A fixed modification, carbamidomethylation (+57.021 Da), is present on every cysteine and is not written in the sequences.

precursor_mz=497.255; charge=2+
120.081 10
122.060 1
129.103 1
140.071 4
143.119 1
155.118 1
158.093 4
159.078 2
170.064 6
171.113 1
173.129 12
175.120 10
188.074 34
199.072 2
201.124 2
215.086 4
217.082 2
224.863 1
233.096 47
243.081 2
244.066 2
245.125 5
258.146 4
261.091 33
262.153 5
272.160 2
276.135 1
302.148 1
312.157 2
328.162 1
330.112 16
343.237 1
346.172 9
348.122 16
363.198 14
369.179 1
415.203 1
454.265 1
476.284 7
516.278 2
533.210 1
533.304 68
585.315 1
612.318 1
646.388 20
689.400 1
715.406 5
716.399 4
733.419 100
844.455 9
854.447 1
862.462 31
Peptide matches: {"MESLGITSR": "99%"}
Modified residues: none | Chemical formula: C40H72N12O15S | Cleavages seen: 8 of 8 | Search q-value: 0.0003 | Protein: Complement component C8 alpha chain (C8A, P07357) | Precursor neutral mass: 992.495 Da
Fragment annotation: internal LG-28 143.119, y1-17 158.093, internal LG 171.113, internal SL-28 173.129, y1 175.120, internal ES-18 199.072, internal SL 201.124, internal ES 217.082, a2 233.096, b2-18 243.081, y2-17 245.125, internal SLG 258.146, b2 261.091, y2 262.153, internal GIT 272.160, b3-18 330.112, y3-17 346.172, b3 348.122, y3 363.198, y4 476.284, y5-17 516.278, y5 533.304, y6 646.388, y7-18 715.406, y7-17 716.399, y7 733.419, y8-18 844.455, y8 862.462

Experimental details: The biological source of the sample is Homo sapiens. Sample details: material: serum; clinical group: HLA-conferred type 1 diabetes risk. Proteins were cut into peptides with trypsin. The measurements used Q Exactive HF as the mass spectrometer and HCD for fragmentation.